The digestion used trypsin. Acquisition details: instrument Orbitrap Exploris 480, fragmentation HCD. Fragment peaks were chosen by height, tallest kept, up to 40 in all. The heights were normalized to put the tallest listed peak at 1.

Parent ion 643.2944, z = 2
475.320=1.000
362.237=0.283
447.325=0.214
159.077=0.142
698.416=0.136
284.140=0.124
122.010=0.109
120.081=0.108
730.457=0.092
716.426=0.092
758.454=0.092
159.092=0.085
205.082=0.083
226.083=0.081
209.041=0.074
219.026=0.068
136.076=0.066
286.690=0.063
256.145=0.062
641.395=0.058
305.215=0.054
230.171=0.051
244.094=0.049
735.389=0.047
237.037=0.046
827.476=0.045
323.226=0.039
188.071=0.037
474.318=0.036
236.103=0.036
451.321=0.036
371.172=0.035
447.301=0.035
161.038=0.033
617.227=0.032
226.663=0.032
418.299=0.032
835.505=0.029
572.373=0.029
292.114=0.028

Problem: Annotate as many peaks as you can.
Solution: 159.08 -> internal SA, 159.09 -> imm(W), 205.08 -> y2+, 209.04 -> internal SC(+45.99)-CO, 219.03 -> internal SC(+45.99)-H2O, 237.04 -> internal SC(+45.99), 256.15 -> internal PW-CO, 284.14 -> internal PW, 292.11 -> y3+, 305.22 -> intact tag, 362.24 -> b1+, 371.17 -> internal PWS, 447.33 -> a2+, 475.32 -> b2+, 572.37 -> b3+, 730.46 -> a4+, 758.45 -> b4+, 827.48 -> b5-H2O+

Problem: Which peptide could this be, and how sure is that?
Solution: (+304.21)-GLPWSC(+45.99)SAD
Confidence: high

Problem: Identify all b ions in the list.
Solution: b1, b2, b3 and b4.

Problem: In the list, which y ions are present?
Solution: y2 and y3.

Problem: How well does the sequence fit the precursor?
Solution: Error -4.7 ppm vs. calculated m/z 643.2974.